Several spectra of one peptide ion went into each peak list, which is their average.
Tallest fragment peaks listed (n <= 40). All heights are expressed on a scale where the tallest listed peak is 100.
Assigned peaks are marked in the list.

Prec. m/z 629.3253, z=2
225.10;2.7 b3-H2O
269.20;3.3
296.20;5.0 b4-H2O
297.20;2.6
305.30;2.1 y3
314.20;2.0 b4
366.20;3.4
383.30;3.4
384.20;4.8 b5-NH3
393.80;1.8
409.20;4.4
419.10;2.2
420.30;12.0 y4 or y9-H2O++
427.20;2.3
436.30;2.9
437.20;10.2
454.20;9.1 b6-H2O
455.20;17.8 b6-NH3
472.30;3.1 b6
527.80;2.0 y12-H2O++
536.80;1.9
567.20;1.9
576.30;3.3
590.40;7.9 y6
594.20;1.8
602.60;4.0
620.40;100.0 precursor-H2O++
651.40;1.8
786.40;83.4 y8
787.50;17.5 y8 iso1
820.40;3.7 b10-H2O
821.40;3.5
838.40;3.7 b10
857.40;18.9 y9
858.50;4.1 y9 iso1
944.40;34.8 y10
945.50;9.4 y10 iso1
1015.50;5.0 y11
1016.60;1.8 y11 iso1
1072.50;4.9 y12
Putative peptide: ANGASAPVGIDASK (high)
Theoretical neutral mass: 1256.6361 Da
Explained intensity: 87%
Bonds covered: 8 of 13
Protein match: Large ribosomal subunit protein uL24 (rpl26, P78946)
Location: 89-102
Species: Schizosaccharomyces pombe
Residues whose order the peaks leave open: A1-N2, P7-V8, G9-I10, A12-K14

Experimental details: Sample origin: Schizosaccharomyces pombe. Acquired with CID fragmentation. Fragment m/z values are accurate only to about 0.5.